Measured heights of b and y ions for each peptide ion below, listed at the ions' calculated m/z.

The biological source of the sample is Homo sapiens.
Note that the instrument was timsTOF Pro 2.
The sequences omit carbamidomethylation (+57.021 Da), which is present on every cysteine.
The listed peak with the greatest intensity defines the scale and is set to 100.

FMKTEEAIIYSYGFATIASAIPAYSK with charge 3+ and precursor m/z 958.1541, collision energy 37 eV
productMz 234.145, int 73, ion y2
productMz 397.208, int 29, ion y3
productMz 419.194, int 41, ion b7++
productMz 468.245, int 50, ion y4
productMz 508.259, int 74, ion b4
productMz 532.278, int 79, ion b9++
productMz 565.298, int 100, ion y5
productMz 678.382, int 60, ion y6
productMz 749.419, int 88, ion y7
productMz 766.344, int 41, ion b6
productMz 767.368, int 21, ion b13++
productMz 823.925, int 46, ion y16++
productMz 836.451, int 64, ion y8
productMz 837.381, int 37, ion b7
productMz 840.903, int 69, ion b14++
productMz 905.457, int 36, ion y17++
productMz 907.488, int 96, ion y9
productMz 926.945, int 86, ion b16++
productMz 950.465, int 49, ion b8
productMz 961.999, int 39, ion y18++
productMz 983.487, int 59, ion b17++
productMz 1019.006, int 40, ion b18++
productMz 1020.572, int 48, ion y10
productMz 1063.549, int 44, ion b9
productMz 1098.040, int 37, ion b20++
productMz 1121.620, int 46, ion y11
productMz 1154.582, int 74, ion b21++
productMz 1192.657, int 80, ion y12
productMz 1313.645, int 44, ion b11
productMz 1396.747, int 46, ion y14

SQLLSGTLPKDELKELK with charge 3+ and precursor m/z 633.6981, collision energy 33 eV
productMz 216.098, int 20, ion b2
productMz 260.197, int 27, ion y2
productMz 329.182, int 34, ion b3
productMz 389.239, int 11, ion y3
productMz 501.795, int 6, ion y8++
productMz 517.334, int 22, ion y4
productMz 529.298, int 3, ion b5
productMz 550.322, int 27, ion y9++
productMz 606.864, int 31, ion y10++
productMz 630.419, int 17, ion y5
productMz 635.338, int 26, ion b12++
productMz 657.387, int 22, ion y11++
productMz 685.898, int 16, ion y12++
productMz 687.367, int 31, ion b7
productMz 729.414, int 100, ion y13++
productMz 759.461, int 25, ion y6
productMz 785.956, int 42, ion y14++
productMz 842.498, int 63, ion y15++
productMz 874.488, int 29, ion y7
productMz 1099.636, int 33, ion y9
productMz 1212.720, int 11, ion y10
productMz 1313.767, int 25, ion y11
productMz 1370.789, int 31, ion y12
productMz 1457.821, int 7, ion y13
productMz 1570.905, int 11, ion y14

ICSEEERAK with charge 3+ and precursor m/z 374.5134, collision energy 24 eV
productMz 316.672, int 51, ion y5++
productMz 374.251, int 80, ion y3
productMz 424.709, int 56, ion y7++
productMz 503.294, int 100, ion y4
productMz 504.724, int 44, ion y8++
productMz 632.336, int 23, ion y5
productMz 761.379, int 45, ion y6
productMz 848.411, int 80, ion y7

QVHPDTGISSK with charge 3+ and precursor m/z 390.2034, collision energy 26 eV
productMz 234.145, int 82, ion y2
productMz 321.177, int 46, ion y3
productMz 365.193, int 53, ion b3
productMz 434.261, int 100, ion y4
productMz 462.246, int 22, ion b4
productMz 491.282, int 86, ion y5
productMz 592.330, int 58, ion y6
productMz 707.357, int 62, ion y7
productMz 804.410, int 39, ion y8

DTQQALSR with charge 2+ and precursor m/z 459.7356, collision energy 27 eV
productMz 262.151, int 21, ion y2
productMz 375.235, int 26, ion y3
productMz 446.272, int 100, ion y4
productMz 473.199, int 23, ion b4
productMz 544.236, int 32, ion b5
productMz 574.331, int 74, ion y5
productMz 702.389, int 32, ion y6
productMz 803.437, int 18, ion y7

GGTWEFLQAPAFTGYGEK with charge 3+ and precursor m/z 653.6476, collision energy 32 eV
productMz 333.177, int 34, ion y3
productMz 485.237, int 62, ion y9++
productMz 496.240, int 56, ion y4
productMz 531.220, int 44, ion b5
productMz 553.262, int 59, ion y5
productMz 654.309, int 60, ion y6
productMz 678.288, int 100, ion b6
productMz 801.378, int 70, ion y7
productMz 872.415, int 49, ion y8
productMz 872.422, int 77, ion y15++
productMz 919.431, int 24, ion b8
productMz 969.468, int 56, ion y9
productMz 990.468, int 31, ion b9

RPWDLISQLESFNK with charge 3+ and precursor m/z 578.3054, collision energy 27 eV
productMz 495.256, int 98, ion y4
productMz 555.267, int 73, ion b4
productMz 624.299, int 64, ion y5
productMz 737.383, int 100, ion y6
productMz 781.436, int 37, ion b6
productMz 865.441, int 26, ion y7
productMz 952.473, int 91, ion y8

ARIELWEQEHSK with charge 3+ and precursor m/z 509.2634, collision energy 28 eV
productMz 228.146, int 16, ion b2
productMz 234.145, int 17, ion y2
productMz 341.230, int 20, ion b3
productMz 371.204, int 82, ion y3
productMz 470.272, int 61, ion b4
productMz 472.217, int 11, ion y7++
productMz 500.246, int 32, ion y4
productMz 528.759, int 20, ion y8++
productMz 583.356, int 100, ion b5
productMz 593.280, int 10, ion y9++
productMz 628.305, int 32, ion y5
productMz 690.339, int 28, ion b11++
productMz 757.348, int 68, ion y6
productMz 769.436, int 21, ion b6
productMz 898.478, int 9, ion b7
productMz 943.427, int 23, ion y7
productMz 1026.537, int 11, ion b8
productMz 1155.579, int 12, ion b9

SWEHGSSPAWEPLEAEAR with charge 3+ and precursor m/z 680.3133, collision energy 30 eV
productMz 246.156, int 33, ion y2
productMz 375.199, int 26, ion y3
productMz 393.211, int 28, ion y7++
productMz 403.161, int 27, ion b3
productMz 434.683, int 30, ion b8++
productMz 446.236, int 44, ion y4
productMz 540.220, int 44, ion b4
productMz 563.241, int 59, ion b10++
productMz 575.278, int 20, ion y5
productMz 597.242, int 9, ion b5
productMz 627.762, int 89, ion b11++
productMz 676.289, int 59, ion b12++
productMz 688.362, int 33, ion y6
productMz 750.360, int 45, ion y14++
productMz 771.306, int 42, ion b7
productMz 785.415, int 100, ion y7
productMz 914.458, int 37, ion y8
productMz 939.396, int 46, ion b9
productMz 1125.475, int 7, ion b10
productMz 1171.574, int 16, ion y10
productMz 1254.517, int 11, ion b11

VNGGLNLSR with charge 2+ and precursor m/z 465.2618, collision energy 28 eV
productMz 262.151, int 21, ion y2
productMz 375.235, int 28, ion y3
productMz 489.278, int 46, ion y4
productMz 602.362, int 18, ion y5
productMz 659.383, int 14, ion y6
productMz 716.405, int 100, ion y7
productMz 830.448, int 18, ion y8

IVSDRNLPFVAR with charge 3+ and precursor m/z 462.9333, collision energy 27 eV
productMz 246.156, int 7, ion y2
productMz 295.176, int 14, ion y5++
productMz 345.224, int 17, ion y3
productMz 486.791, int 23, ion y8++
productMz 492.293, int 31, ion y4
productMz 544.304, int 31, ion y9++
productMz 571.320, int 5, ion b5
productMz 587.820, int 100, ion y10++
productMz 589.346, int 39, ion y5
productMz 637.354, int 29, ion y11++
productMz 685.363, int 21, ion b6
productMz 702.430, int 13, ion y6
productMz 798.447, int 6, ion b7
productMz 816.473, int 12, ion y7

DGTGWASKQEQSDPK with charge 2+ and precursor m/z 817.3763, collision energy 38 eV
productMz 244.166, int 81, ion y2
productMz 331.125, int 57, ion b4
productMz 359.193, int 79, ion y3
productMz 517.204, int 100, ion b5
productMz 588.241, int 42, ion b6
productMz 675.273, int 42, ion b7
productMz 703.326, int 57, ion y6
productMz 803.368, int 58, ion b8
productMz 831.384, int 57, ion y7
productMz 931.427, int 65, ion b9
productMz 959.479, int 57, ion y8
productMz 1046.511, int 59, ion y9
productMz 1060.469, int 39, ion b10
productMz 1117.548, int 40, ion y10
productMz 1275.560, int 50, ion b12
productMz 1360.649, int 41, ion y12
productMz 1390.587, int 55, ion b13

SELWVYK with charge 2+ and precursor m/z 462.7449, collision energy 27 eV
productMz 310.176, int 64, ion y2
productMz 330.166, int 14, ion b3
productMz 409.245, int 26, ion y3
productMz 516.245, int 8, ion b4
productMz 595.324, int 25, ion y4
productMz 615.314, int 5, ion b5
productMz 708.408, int 100, ion y5
productMz 837.451, int 15, ion y6

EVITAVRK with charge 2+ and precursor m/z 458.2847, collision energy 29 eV
productMz 402.282, int 30, ion y3
productMz 443.250, int 9, ion b4
productMz 473.319, int 23, ion y4
productMz 574.367, int 100, ion y5
productMz 687.451, int 50, ion y6
productMz 786.520, int 16, ion y7